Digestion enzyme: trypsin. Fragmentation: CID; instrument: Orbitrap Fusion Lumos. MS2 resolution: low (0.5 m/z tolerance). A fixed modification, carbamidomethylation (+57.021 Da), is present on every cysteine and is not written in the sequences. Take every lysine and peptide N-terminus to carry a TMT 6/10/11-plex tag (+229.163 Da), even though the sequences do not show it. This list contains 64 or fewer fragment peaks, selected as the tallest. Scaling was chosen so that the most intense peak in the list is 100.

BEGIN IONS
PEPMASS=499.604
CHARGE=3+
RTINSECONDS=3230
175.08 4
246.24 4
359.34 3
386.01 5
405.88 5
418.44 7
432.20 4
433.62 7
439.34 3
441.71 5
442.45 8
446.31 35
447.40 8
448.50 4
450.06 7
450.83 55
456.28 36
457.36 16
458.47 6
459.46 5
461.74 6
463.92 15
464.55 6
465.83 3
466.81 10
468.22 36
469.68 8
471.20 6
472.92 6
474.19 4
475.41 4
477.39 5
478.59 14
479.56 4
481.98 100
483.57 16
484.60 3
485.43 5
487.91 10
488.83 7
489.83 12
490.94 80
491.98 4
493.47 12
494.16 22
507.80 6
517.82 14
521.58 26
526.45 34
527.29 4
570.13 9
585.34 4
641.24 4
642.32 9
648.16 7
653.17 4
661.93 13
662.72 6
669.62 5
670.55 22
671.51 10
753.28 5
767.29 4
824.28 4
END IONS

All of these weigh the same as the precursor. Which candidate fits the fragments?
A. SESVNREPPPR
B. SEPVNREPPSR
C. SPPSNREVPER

It is B, SEPVNREPPSR.

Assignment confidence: 99%
Interpreted peaks: 175.08 -> y1; 359.34 -> y3; 446.31 -> b2; 447.40 -> b2 iso1; 456.28 -> y4; 457.36 -> y4 iso1; 521.58 -> b7^2; 526.45 -> y9^2; 570.13 -> b8^2; 585.34 -> y5; 642.32 -> b4; 661.93 -> b10^2